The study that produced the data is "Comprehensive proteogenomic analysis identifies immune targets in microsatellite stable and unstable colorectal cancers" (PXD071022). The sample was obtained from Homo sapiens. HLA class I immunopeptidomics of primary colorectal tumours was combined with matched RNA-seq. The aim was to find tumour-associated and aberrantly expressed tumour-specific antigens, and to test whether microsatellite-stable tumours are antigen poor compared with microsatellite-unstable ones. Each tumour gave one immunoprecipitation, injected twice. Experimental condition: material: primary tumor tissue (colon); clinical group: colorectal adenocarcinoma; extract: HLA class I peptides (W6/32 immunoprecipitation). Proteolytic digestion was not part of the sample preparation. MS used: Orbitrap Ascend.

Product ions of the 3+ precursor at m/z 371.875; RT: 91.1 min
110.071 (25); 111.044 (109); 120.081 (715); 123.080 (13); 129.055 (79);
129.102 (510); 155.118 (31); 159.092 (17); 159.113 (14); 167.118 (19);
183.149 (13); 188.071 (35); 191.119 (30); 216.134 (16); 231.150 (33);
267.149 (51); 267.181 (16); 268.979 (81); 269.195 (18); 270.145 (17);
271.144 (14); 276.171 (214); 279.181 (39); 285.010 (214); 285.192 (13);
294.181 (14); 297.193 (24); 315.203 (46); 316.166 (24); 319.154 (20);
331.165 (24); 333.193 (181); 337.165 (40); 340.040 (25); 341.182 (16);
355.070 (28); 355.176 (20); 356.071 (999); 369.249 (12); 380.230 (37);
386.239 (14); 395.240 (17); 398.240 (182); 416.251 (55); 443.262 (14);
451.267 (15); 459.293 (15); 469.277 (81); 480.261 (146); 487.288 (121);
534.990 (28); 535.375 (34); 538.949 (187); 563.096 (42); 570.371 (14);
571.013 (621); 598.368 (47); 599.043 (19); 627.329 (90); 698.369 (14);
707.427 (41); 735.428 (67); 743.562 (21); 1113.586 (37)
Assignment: KSVTAFFKW
Estimated probability: 0.99
Other possibilities: none
Modifications: none
Monoisotopic mass: 1112.6019 Da
Protein: Eukaryotic translation initiation factor 4 gamma 1 (EIF4G1, Q04637)
Position in protein: 1580-1588
Taxon: Homo sapiens
Order not fixed by the main ion series: K1-S2, K8-W9
Peak assignments: {"333.193": "y2", "480.261": "y3", "627.329": "y4", "698.369": "y5", "216.134": "b2", "315.203": "b3", "416.251": "b4", "487.288": "b5", "316.166": "y2-NH3", "297.193": "b3-H2O", "398.240": "b4-H2O", "469.277": "b5-H2O", "459.293": "a5", "120.081": "immonium F", "159.092": "immonium W"}